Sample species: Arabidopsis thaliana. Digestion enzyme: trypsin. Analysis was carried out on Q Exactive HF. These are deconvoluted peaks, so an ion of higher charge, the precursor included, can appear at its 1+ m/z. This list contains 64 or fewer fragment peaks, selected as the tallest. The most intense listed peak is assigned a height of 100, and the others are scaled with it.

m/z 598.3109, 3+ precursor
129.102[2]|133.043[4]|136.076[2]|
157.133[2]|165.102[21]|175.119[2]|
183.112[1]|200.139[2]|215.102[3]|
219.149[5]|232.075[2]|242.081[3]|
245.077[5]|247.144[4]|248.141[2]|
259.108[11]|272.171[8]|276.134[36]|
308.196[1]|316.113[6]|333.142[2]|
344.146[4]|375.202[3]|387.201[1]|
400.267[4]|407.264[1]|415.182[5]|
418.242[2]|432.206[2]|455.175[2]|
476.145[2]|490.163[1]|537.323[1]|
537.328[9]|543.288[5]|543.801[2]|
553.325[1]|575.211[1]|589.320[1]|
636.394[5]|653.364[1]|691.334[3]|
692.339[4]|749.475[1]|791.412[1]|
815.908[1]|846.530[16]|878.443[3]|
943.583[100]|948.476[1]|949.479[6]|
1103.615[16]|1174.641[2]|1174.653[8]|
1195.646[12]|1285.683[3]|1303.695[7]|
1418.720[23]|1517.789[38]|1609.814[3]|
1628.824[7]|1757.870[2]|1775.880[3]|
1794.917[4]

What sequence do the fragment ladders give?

The neutral mass of the precursor (m/z 598.3109, 3+) is 1791.911 Da.

y fragments, read from the C-terminus, starting with one water and one proton (19.018):
y1 175.119: +156.101 = R
y2 272.171: +97.052 = P
y3 400.267: +128.096 = K
y4 537.328: +137.061 = H
y5 636.394: +99.066 = V
y6 749.475: +113.081 = L/I
y7 846.530: +97.055 = P
y8 943.583: +97.053 = P
y9 1103.615: +160.032 = C(+57.02)
y10 1174.653: +71.038 = A
y11 1303.695: +129.042 = E
y12 1418.720: +115.025 = D
y13 1517.789: +99.069 = V
MH+ minus the last y ion: 275.13 = a mass that would fit F + Q, or K + M(+15.99)

From the N-terminus, the b series, with one proton (1.007) as its origin:
b2 276.134: +275.127 = a mass that would fit F + Q, or K + M(+15.99)
b3 375.202: +99.068 = V

These singly charged ions give only part of the sequence: [275.127 Da]VDEAC(cam)PPLVHKPR. Mass does not tell L from I, so L stands for either.

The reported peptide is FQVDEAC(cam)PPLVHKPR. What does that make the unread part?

- FQ: calculated 275.127, observed 275.127
The whole peptide comes to 1791.909 Da, against 1791.911 measured.

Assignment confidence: 99%
Peak assignments:
mz,ion
133.043,immonium C(cam)
175.119,y1
215.102,internal-VD
232.075,internal-AC(cam)
245.077,internal-DE
248.141,a2
259.108,b2-NH3
272.171,y2
276.134,b2
308.196,internal-PPL
316.113,internal-DEA
344.146,internal-VDE
375.202,b3
400.267,y3
407.264,internal-PPLV
415.182,internal-VDEA
476.145,internal-DEAC(cam)
537.328,y4
543.801,y9-NH3++
636.394,y5
749.475,y6
846.530,y7
943.583,y8
1103.615,y9
1174.653,y10
1285.683,y11-H2O
1303.695,y11
1418.720,y12
1517.789,y13
1628.824,y14-NH3